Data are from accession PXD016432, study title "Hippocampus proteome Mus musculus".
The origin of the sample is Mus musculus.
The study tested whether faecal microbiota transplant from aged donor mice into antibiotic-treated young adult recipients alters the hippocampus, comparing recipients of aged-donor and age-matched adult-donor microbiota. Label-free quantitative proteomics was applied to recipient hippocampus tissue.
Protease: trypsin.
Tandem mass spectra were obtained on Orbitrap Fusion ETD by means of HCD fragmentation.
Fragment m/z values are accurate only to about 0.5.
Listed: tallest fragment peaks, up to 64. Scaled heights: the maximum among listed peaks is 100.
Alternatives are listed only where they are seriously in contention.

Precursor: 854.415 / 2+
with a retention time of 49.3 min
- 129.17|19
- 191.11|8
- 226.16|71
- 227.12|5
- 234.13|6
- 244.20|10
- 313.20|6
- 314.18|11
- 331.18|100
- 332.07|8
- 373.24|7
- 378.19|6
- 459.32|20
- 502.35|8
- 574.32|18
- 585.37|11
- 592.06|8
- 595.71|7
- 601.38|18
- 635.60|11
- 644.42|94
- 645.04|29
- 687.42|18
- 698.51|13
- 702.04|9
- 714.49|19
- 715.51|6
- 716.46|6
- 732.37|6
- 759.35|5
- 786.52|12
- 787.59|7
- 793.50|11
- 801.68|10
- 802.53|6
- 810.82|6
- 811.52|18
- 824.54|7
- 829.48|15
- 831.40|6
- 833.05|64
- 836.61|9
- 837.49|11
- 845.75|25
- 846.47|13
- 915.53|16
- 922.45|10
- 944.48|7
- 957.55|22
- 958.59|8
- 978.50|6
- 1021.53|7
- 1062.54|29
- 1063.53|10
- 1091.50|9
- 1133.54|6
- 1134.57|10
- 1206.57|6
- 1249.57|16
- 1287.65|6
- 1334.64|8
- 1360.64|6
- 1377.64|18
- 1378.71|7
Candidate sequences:
1) [Carbamyl]-FDDPKFEVIDKPQS	likely
Neutral mass: 1706.815 Da
Marked peaks:
331.18  y3
644.42  y11(2+)
1062.54  y9
845.75  prec-H2O(2+)
459.32  y4
574.32  y5
1377.64  b11
687.42  y6
1249.57  b10
915.53  y8
786.52  y7
314.18  y3-NH3
635.60  y11-H2O(2+)
793.50  b6
1063.53  y9 13C
922.45  b7
1134.57  b9
702.04  y12(2+)
191.11  b1
787.59  y7 13C
1378.71  b11 13C
1021.53  b8
1287.65  y11
234.13  y2
313.20  y3-H2O
1360.64  b11-NH3
759.35  y13(2+)